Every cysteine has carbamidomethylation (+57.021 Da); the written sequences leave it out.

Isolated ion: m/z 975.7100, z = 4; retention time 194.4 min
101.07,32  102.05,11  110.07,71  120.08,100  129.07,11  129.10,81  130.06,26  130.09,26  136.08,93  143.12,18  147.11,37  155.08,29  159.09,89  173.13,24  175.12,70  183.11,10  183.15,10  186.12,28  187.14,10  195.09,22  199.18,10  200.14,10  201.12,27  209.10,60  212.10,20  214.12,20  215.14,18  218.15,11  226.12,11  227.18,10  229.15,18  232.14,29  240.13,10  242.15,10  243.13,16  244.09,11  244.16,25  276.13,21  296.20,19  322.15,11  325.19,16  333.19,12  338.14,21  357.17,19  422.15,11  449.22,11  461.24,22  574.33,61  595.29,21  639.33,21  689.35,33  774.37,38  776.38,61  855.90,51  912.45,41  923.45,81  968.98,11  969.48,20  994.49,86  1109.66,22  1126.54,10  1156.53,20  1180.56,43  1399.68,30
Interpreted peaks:
| m/z | ion |
|---|---|
| 101.07 | imm(Q) |
| 102.05 | imm(E) |
| 110.07 | imm(H) |
| 120.08 | imm(F) |
| 136.08 | imm(Y) |
| 159.09 | imm(W) |
| 173.13 | internal VT-CO |
| 175.12 | y1 |
| 183.11 | internal VT-H2O |
| 199.18 | internal LL-CO |
| 201.12 | internal VT |
| 209.10 | b2 |
| 227.18 | internal LL |
| 232.14 | y2 |
| 242.15 | internal IQ |
| 244.09 | internal DQ |
| 333.19 | y3 |
| 338.14 | b3 |
| 357.17 | internal DIQ |
| 461.24 | y4 |
| 574.33 | y5 |
| 595.29 | b6 |
| 689.35 | y6 |
| 774.37 | b16++ |
| 776.38 | y7 |
| 855.90 | b17++ |
| 912.45 | b18++ |
| 923.45 | y8 |
| 968.98 | b19++ |
| 994.49 | y9 |
| 1180.56 | y10 |
Sequences that fit:
* AHESAVTGLSLHATGDYLLSSSDDQYWAFSDIQTGR isolated at M+1	90%
Calculated monoisotopic mass: 3897.8082 Da; Explained intensity: 65%; Measured neutral mass: 3898.811 Da (M+1 peak)

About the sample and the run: This sample is of Homo sapiens origin. Conditions of this sample: material: peripheral blood mononuclear cells; treatment: inflammatory stimulation plus dexamethasone; extract: nuclear proteins; method: Q Exactive LC-MS/MS. The sample was digested using trypsin. The peptide ions were fragmented by HCD.